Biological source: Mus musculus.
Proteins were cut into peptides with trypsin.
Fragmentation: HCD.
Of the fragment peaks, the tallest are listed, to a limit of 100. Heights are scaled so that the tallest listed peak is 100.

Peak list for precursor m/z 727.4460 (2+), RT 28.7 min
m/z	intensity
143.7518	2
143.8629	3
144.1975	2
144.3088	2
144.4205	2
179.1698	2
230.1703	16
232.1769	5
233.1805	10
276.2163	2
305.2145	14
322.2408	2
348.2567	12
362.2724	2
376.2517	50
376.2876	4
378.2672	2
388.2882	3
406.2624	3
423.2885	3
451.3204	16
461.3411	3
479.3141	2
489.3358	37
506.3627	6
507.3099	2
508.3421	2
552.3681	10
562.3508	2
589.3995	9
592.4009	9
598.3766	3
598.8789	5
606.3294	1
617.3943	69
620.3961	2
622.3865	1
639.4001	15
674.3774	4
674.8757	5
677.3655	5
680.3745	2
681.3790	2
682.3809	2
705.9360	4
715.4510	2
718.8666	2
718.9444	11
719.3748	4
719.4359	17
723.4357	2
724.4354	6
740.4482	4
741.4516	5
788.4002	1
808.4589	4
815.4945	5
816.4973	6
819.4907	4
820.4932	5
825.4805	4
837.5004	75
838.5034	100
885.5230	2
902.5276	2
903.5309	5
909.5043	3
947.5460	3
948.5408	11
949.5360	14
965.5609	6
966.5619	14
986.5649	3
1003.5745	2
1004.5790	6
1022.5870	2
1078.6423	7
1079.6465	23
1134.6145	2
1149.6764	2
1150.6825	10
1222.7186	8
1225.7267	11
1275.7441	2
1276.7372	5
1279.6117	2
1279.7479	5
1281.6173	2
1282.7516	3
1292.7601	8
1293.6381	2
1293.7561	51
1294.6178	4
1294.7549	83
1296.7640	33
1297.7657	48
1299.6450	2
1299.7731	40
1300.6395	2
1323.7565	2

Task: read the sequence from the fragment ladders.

From precursor m/z 727.4460 and charge 2+, the neutral mass comes to 1452.877 Da.

The y series goes from the C-terminus, and its starting value is water plus a proton (19.018):
y1 451.3204: +432.3026 = K(+304.21)
y2 552.3681: +101.0477 = T
y3 639.4001: +87.0320 = S
y4 740.4482: +101.0481 = T
y5 837.5004: +97.0522 = P
y6 965.5609: +128.0605 = Q
y7 1078.6423: +113.0814 = L/I
From the last y ion up to MH+: 375.24 = A with the terminal +304.21

With a proton (1.007) as the starting point, the b ladder from the N-terminus reads:
b1 376.2517: +375.2444 = A with the terminal +304.21
b2 489.3358: +113.0841 = L/I
b3 617.3943: +128.0585 = Q
b5 815.4945: +198.1002 = possibly P + T (order not shown)
b6 902.5276: +87.0331 = S
b7 1003.5745: +101.0469 = T
Delta (MH+ - H2O - last b): 432.30 = K(+304.21)

The peptide (tmtpro)-ALQPTSTK(tmtpro) is the match, with a theoretical mass of 1452.880 Da. These steps cannot tell L from I.

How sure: high
Peak identities: y1 +K(tmtpro) (451.3204) | y2 +T (552.3681) | y3 +S (639.4001) | y4 +T (740.4482) | y5 +P (837.5004) | y6 +Q (965.5609) | y7 +L (1078.6423) | b1 +(tmtpro)-A (376.2517) | b2 +L (489.3358) | b3 +Q (617.3943) | b5 +PT (815.4945) | b6 +S (902.5276) | b7 +T (1003.5745) | y5-H2O (819.4907) | y6-H2O (947.5460) | y6-NH3 (948.5408) | a1 (348.2567) | a2 (461.3411) | a3 (589.3995) | cleaved tag (305.2145)